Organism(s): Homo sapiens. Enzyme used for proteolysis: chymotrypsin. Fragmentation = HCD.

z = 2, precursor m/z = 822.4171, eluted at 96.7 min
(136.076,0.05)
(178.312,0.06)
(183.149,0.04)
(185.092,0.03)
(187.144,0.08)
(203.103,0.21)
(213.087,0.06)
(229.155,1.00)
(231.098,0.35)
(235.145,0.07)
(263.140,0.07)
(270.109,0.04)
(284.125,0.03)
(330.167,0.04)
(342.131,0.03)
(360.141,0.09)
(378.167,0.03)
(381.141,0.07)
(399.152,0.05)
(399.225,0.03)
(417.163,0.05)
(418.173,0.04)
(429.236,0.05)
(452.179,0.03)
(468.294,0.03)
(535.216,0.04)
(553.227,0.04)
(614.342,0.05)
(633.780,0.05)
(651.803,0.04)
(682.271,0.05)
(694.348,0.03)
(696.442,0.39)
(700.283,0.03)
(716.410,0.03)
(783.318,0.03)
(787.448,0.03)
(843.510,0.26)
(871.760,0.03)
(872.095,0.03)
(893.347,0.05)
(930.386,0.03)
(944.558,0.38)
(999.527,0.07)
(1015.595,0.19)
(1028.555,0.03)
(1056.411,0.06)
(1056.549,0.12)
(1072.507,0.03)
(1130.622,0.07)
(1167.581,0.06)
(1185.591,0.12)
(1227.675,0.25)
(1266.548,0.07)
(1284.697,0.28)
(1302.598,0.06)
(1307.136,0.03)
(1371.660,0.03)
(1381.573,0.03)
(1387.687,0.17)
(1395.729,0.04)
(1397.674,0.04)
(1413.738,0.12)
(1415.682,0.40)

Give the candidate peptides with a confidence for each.
  TEEGPDATFPRTIPL, probability 99%

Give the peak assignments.
y2 229.155
y6 696.442
y7 843.510
y8 944.558
y9 1015.595
y10 1130.622
y11 1227.675
y11++ 614.342
y12 1284.697
y13 1413.738
b2 231.098
b3 360.141
b4 417.163
b7 700.283
b12 1302.598
b12++ 651.803
b13 1415.682
y13-H2O 1395.729
b2-H2O 213.087
b3-H2O 342.131
b4-H2O 399.152
b7-H2O 682.271
b8-H2O 783.318
b9-H2O 930.386
b13-H2O 1397.674
a2 203.103
a13 1387.687
int. GPD 270.109
int. EGP 284.125
int. PRTI 468.294

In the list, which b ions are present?
b2, b3, b4, b7, b12 and b13.

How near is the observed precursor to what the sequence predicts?
Calculation gives m/z 822.4174, hence an error of -0.4 ppm.

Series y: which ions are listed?
y2, y6, y7, y8, y9, y10, y11, y12 and y13.

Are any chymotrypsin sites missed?
Missed cleavages: none.